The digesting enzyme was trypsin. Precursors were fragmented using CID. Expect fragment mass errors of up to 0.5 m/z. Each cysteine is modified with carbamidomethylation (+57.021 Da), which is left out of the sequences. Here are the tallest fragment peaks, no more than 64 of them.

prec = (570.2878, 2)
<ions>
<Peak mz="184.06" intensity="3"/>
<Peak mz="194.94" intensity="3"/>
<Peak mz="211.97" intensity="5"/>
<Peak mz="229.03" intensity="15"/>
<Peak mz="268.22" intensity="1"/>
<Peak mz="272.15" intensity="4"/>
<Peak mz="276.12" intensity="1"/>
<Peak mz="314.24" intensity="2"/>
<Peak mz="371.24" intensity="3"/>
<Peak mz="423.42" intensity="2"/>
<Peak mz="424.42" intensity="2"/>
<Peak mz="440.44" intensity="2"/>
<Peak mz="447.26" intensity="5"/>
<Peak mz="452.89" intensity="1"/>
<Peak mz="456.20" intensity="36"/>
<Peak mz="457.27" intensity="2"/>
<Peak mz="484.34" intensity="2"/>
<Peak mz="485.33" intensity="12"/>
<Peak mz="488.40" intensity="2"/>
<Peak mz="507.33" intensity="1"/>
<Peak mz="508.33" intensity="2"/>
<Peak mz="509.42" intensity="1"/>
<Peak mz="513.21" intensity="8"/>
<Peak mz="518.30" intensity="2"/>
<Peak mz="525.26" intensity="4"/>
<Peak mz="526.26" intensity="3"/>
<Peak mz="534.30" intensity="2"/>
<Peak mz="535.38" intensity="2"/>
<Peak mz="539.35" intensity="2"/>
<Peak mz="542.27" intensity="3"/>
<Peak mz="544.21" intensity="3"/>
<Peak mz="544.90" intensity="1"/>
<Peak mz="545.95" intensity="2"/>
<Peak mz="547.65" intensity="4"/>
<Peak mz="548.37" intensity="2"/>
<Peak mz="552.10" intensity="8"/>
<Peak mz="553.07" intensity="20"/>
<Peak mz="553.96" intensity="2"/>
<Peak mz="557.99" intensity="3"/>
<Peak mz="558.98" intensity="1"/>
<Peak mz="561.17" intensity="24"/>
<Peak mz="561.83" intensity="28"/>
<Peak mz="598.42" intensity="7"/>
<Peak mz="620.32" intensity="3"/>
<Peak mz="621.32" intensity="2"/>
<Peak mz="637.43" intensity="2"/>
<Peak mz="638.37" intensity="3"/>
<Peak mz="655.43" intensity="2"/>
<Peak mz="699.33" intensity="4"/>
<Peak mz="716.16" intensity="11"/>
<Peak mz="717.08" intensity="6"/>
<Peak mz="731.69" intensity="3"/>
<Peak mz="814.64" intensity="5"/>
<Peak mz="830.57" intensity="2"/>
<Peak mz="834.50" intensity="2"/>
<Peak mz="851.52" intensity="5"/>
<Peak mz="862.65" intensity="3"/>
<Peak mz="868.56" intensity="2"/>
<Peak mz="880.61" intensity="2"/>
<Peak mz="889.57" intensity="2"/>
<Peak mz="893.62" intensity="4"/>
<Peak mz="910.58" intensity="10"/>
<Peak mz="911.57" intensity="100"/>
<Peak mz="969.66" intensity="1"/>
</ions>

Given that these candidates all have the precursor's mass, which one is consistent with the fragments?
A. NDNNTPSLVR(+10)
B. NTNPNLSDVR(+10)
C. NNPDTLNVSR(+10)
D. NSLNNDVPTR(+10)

It's C: NNPDTLNVSR(+10).

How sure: 0.99
Explained peaks:
- 272.15: y2
- 371.24: y3
- 485.33: y4
- 598.42: y5
- 699.33: y6
- 814.64: y7
- 911.57: y8
- 456.20: y8(2+)
- 513.21: y9(2+)
- 229.03: b2
- 542.27: b5
- 893.62: y8-H2O
- 211.97: b2-NH3
- 525.26: b5-NH3
- 638.37: b6-NH3
- 851.52: b8-NH3
- 561.17: prec-H2O(2+)